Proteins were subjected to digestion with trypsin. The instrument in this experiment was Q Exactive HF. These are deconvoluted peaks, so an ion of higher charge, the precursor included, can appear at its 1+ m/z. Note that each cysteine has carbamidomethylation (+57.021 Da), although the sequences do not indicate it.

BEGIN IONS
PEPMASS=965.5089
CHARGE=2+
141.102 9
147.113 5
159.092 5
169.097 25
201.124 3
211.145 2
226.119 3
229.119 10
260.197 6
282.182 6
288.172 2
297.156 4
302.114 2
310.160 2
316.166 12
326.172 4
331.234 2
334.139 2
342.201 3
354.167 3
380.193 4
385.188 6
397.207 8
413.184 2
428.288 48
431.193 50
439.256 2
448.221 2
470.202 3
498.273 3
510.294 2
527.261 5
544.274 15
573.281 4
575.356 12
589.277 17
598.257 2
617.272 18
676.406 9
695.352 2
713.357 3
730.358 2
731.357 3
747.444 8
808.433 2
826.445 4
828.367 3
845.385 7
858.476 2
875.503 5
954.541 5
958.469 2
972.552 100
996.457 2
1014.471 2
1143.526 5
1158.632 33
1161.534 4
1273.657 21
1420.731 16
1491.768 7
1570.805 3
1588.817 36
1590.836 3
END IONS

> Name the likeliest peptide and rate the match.
LDIPAFDWPQATFPALK, very strong

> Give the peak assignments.
141.10 -> int. PA-CO | 147.11 -> y1 | 159.09 -> Imm-W | 169.10 -> int. PA | 201.12 -> a2 | 211.15 -> int. IP | 226.12 -> int. PQ | 229.12 -> b2 | 260.20 -> y2 | 282.18 -> int. IPA | 297.16 -> int. PQA | 302.11 -> int. DW | 316.17 -> int. PAF | 326.17 -> int. DIP | 331.23 -> y3 | 334.14 -> int. AFD | 342.20 -> b3 | 397.21 -> int. DIPA | 428.29 -> y4 | 431.19 -> int. PAFD | 439.26 -> b4 | 448.22 -> int. QATF | 510.29 -> b5 | 575.36 -> y5 | 617.27 -> int. PAFDW | 676.41 -> y6 | 747.44 -> y7 | 858.48 -> y8-NH3 | 875.50 -> y8 | 954.54 -> y9-H2O | 958.47 -> b8 | 972.55 -> y9 | 1158.63 -> y10 | 1273.66 -> y11 | 1420.73 -> y12 | 1491.77 -> y13 | 1570.81 -> y14-H2O | 1588.82 -> y14

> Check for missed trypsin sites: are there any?
Missed cleavages: none.